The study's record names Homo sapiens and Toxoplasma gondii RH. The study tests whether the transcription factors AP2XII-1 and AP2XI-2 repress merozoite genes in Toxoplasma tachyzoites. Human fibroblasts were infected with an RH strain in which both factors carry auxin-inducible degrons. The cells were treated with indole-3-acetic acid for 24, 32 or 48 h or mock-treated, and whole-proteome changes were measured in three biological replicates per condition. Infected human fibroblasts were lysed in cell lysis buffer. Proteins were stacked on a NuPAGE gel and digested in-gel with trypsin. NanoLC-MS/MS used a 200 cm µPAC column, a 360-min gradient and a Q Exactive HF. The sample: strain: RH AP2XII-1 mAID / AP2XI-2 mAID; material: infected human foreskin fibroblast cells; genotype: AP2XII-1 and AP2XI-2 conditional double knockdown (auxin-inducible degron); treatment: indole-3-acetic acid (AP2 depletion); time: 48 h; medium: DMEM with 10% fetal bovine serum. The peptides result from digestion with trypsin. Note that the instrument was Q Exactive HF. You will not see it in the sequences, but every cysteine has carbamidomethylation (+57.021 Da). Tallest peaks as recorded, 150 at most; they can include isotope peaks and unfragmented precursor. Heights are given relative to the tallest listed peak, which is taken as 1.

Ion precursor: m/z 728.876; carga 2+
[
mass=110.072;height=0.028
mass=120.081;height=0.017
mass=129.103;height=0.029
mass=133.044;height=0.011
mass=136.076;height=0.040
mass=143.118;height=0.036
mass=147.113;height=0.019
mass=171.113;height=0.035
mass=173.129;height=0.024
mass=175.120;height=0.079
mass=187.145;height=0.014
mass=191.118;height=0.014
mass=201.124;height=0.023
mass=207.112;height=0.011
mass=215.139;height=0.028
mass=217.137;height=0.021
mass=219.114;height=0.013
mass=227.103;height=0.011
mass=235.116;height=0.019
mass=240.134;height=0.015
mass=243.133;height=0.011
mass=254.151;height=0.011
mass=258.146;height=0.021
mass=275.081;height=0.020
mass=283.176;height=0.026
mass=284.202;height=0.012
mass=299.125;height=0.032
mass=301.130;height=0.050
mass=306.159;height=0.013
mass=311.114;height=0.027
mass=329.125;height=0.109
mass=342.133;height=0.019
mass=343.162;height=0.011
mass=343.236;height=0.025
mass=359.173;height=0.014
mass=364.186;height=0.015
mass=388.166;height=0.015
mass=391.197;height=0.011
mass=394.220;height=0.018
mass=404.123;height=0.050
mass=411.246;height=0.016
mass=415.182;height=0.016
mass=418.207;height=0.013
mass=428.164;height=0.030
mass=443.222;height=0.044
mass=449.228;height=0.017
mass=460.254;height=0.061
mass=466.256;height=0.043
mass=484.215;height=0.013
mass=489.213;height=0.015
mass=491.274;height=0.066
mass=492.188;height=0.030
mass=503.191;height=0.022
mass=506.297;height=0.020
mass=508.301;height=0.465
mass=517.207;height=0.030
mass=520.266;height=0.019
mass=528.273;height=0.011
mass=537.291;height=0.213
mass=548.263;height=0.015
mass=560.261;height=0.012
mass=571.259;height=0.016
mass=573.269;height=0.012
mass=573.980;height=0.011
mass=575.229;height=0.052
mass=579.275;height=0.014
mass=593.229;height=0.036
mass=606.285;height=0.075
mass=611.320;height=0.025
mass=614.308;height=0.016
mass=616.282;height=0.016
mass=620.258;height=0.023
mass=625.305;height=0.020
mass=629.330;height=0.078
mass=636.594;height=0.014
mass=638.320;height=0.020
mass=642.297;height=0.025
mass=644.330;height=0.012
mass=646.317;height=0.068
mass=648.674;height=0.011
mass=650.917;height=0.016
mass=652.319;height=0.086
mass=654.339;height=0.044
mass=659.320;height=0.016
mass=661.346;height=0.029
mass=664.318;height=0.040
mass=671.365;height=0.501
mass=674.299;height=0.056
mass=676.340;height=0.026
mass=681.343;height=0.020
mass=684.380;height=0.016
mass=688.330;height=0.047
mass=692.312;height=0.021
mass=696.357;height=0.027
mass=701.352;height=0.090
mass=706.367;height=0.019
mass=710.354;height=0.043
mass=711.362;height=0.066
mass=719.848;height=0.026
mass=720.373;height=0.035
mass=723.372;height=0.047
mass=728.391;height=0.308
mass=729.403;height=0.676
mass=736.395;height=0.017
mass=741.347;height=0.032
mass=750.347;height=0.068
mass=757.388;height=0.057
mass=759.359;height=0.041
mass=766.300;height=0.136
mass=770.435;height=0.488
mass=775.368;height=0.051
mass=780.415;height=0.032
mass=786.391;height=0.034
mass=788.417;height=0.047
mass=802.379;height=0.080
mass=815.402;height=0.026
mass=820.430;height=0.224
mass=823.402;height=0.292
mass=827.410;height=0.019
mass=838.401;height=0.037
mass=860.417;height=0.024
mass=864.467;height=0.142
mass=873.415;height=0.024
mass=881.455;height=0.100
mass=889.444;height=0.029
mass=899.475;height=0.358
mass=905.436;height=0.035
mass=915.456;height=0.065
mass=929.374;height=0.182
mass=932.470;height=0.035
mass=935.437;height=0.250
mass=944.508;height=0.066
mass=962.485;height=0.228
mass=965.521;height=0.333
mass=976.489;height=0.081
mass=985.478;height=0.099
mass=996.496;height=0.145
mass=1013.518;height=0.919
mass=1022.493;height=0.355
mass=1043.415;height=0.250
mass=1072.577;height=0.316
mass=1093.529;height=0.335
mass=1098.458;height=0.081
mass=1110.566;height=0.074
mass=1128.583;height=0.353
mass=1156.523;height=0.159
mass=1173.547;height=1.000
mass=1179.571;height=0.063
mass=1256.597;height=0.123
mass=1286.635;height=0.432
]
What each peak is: 110.072 -> Imm-H | 133.044 -> Imm-C(cam) | 136.076 -> Imm-Y | 143.118 -> a2 | 171.113 -> b2 | 175.120 -> y1 | 275.081 -> internal CN | 343.162 -> internal NEV | 388.166 -> internal LCN | 394.220 -> y3-17 | 404.123 -> internal CNE | 411.246 -> y3 | 491.274 -> y4-17 | 503.191 -> internal CNEV | 508.301 -> y4 | 517.207 -> internal LCNE | 654.339 -> y5-17 | 671.365 -> y5 | 770.435 -> y6 | 786.391 -> b7 | 899.475 -> y7 | 996.496 -> y8-17 | 1013.518 -> y8 | 1156.523 -> y9-17 | 1173.547 -> y9 | 1286.635 -> y10
Peptide: AVLCNEVYPHVR (very strong, 99%)
Formula: C64H101N19O18S
Theoretical neutral mass: 1455.7293 Da
Matched intensity: 38%
Bond coverage: 9 of 11
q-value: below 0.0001
From protein: S1/P1nuclease (BN1205_091210, B6KFB6)
Species: Toxoplasma gondii
Neutral mass: 1455.737 Da
Stretches of unproven order: A1-V2, H10-V11